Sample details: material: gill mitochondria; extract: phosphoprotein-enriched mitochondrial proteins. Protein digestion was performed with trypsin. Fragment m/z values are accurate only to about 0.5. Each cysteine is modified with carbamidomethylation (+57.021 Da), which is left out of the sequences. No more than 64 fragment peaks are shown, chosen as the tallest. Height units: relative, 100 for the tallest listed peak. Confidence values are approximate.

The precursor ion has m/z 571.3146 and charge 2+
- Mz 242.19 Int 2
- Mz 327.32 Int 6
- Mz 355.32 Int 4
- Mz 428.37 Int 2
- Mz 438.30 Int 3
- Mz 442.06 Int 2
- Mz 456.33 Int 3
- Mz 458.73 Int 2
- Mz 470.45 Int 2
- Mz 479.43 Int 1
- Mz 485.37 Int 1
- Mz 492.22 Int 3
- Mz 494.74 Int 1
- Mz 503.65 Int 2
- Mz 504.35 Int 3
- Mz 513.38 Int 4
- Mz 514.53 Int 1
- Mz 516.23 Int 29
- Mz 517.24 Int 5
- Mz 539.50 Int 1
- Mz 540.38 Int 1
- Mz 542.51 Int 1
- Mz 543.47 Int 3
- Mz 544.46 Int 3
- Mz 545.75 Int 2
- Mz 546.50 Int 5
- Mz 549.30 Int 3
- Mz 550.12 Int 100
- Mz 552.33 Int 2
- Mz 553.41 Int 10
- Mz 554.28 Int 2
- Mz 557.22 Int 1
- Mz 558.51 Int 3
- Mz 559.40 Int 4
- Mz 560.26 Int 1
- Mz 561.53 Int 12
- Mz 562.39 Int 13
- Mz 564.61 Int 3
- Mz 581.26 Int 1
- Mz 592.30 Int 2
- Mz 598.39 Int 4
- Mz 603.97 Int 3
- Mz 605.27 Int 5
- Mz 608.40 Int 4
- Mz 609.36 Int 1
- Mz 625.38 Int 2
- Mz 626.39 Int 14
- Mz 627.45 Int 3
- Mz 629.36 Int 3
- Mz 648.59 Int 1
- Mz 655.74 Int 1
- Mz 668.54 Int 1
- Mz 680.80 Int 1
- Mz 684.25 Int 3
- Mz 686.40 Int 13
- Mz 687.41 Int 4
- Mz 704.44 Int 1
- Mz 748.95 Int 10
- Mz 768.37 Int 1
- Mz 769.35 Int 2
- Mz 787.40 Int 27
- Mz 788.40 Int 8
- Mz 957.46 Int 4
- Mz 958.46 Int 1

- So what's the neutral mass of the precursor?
  Result 1140.615 Da; calc: (m/z − 1.00728) × 2.

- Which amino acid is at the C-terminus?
  R (arginine).

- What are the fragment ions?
  b3 242.19, a4 327.32, b4 355.32, b5-18 438.30, b5 456.33, b6 513.38, b6 iso1 514.53, y4 516.23, y4 iso1 517.24, precursor-18^2+ 562.39, a7 598.39, b7-18 608.40, b7-18 iso1 609.36, b7 626.39, b7 iso1 627.45, y5 629.36, y6 686.40, y6 iso1 687.41, y7 787.40, y7 iso1 788.40, y9 957.46, y9 iso1 958.46

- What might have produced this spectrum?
  1) LAGITGIPEDR (99%)

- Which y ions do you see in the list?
  y4, y5, y6, y7 and y9.

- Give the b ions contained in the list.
  b3, b4, b5, b6 and b7.